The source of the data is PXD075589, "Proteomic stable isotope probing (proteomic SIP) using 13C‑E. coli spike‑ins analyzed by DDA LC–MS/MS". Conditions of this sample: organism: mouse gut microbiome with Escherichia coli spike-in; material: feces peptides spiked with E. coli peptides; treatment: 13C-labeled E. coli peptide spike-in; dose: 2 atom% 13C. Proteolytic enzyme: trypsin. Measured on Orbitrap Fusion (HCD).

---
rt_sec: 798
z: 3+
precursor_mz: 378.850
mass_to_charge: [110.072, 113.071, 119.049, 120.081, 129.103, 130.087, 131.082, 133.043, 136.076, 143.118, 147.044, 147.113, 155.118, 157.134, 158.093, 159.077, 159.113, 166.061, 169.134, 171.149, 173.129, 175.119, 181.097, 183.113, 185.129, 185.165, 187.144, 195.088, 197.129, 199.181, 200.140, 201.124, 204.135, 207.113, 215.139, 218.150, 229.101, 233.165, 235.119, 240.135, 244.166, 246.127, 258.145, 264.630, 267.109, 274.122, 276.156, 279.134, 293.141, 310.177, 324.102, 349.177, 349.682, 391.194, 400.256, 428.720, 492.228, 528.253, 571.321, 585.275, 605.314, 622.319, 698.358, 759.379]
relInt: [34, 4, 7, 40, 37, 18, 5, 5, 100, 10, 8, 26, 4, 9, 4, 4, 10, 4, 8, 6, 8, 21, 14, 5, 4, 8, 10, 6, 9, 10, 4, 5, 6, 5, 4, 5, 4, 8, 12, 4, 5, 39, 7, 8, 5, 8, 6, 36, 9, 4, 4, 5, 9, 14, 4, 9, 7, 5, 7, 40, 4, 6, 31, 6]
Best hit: YC(+57.02)IIGHSER [0.99]
Mods: carbamidomethylation on C2
Molecular formula: C48H75N15O15S
Monoisotopic mass: 1133.5288 Da
Share of listed intensity explained: 37%
Cleavages seen: 6 of 8
Fragment assignments:
imm(Y)	136.08
y5	585.28
imm(H)	110.07
y6	698.36
y1	175.12
y3	391.19
y5^2+	293.14
y6^2+	349.68
y4^2+	264.63
y4	528.25
imm(C(cam))	133.04
b2	324.10
y1-NH3	158.09